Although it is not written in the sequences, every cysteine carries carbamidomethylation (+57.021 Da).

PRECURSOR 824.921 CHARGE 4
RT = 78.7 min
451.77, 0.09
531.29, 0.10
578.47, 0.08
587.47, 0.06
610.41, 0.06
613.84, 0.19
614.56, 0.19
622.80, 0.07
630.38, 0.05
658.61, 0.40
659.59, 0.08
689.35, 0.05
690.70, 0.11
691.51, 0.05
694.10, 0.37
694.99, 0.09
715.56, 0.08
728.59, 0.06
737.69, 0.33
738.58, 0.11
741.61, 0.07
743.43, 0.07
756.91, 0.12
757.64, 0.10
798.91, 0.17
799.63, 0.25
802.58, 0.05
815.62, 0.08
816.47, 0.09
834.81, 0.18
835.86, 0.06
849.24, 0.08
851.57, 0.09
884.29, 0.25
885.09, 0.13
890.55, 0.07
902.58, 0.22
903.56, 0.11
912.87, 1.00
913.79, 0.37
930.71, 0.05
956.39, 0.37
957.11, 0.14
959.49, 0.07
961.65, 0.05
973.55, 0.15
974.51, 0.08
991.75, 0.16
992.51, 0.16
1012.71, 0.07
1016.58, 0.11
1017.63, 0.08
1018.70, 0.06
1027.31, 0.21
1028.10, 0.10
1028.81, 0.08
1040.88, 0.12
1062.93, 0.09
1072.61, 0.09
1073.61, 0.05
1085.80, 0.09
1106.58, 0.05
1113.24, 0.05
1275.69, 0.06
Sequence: TELDDTQAVVTAAASGVADTGTIVLTHLADQGR
Confidence in the match: strong, 90%
Modifications: none
Formula: C138H230N40O53
Calculated mass: 3295.6532 Da
Share of listed intensity explained: 51%
Cleavages seen: 11 of 32
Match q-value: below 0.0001
Protein match: LUD domain-containing protein (L860_08660, A0A9X5LSF5)
Taxon: Cutibacterium granulosum
Neutral mass: 3295.655 Da
Residues the ladder does not order: T1-V9, T20-R33
Matched peaks: y18(2+) = 912.87 | b13(2+) = 658.61 | y19(2+) or b9-17 = 956.39 | b14(2+) = 694.10 | b15(2+) = 737.69 | y17(2+) = 884.29 | y21(2+) = 1027.31 | y16(2+) = 834.81 | y15(2+) = 798.91 | y9-18 = 992.51 | y20(2+) = 991.75 | b9 = 973.55 | b16-18(2+) = 756.91 | y22(2+) = 1062.93 | b10 = 1072.61 | b23-18(2+) = 1085.80 | b17(2+) = 815.62 | b9+i = 974.51 | y14(2+) = 741.61 | y23(2+) = 1113.24 | b10+i = 1073.61

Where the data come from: Organism(s): Cutibacterium granulosum DSM 20700. Digestion: trypsin. Fragmentation was carried out by CID, with Orbitrap Fusion Lumos as the instrument. Fragment tolerance: 0.5 m/z.